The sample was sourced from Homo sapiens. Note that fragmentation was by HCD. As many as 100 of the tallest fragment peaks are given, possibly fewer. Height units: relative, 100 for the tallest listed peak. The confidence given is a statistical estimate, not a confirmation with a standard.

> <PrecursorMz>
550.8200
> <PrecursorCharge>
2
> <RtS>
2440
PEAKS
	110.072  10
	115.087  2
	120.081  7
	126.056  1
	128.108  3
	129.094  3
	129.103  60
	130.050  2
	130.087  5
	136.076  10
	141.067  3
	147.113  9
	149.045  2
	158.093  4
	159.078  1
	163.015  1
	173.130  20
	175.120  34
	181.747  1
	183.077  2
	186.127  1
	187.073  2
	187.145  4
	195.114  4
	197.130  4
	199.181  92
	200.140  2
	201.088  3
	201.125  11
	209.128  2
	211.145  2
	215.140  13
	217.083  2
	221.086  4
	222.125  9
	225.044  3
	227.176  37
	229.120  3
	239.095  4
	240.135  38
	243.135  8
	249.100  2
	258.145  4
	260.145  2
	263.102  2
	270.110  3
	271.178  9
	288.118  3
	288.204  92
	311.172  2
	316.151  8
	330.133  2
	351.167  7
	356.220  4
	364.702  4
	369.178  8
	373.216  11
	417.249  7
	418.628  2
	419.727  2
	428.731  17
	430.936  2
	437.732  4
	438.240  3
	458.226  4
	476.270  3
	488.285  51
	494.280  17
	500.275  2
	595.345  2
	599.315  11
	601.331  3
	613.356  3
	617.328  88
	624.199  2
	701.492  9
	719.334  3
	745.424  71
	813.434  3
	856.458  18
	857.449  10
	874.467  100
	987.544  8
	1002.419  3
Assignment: LLEKEAELR
Match confidence: 99%
Chemical formula: C48H85N13O16 | Protein: Septin-2 (SEPTIN2, Q15019) | Position in protein: 322-330 | Organism: Homo sapiens | Order taken from the database: none
Fragment ions: 175.120 [y1], 288.204 [y2], 417.249 [y3], 488.285 [y4], 617.328 [y5], 745.424 [y6], 373.216 [y6²⁺], 874.467 [y7], 987.544 [y8], 494.280 [y8²⁺], 227.176 [b2], 356.220 [b3], 613.356 [b5], 813.434 [b7], 158.093 [y1-NH3], 271.178 [y2-NH3], 599.315 [y5-H2O], 364.702 [y6-NH3²⁺], 856.458 [y7-H2O], 428.731 [y7-H2O²⁺], 595.345 [b5-H2O], 199.181 [a2], 183.077 [internal EA-H2O], 201.088 [internal EA], 215.140 [internal LE-CO], 240.135 [internal EK-H2O], 243.135 [internal LE], 258.145 [internal EK], 330.133 [internal EAE], 458.226 [internal EKEA], 500.275 [internal LEKE]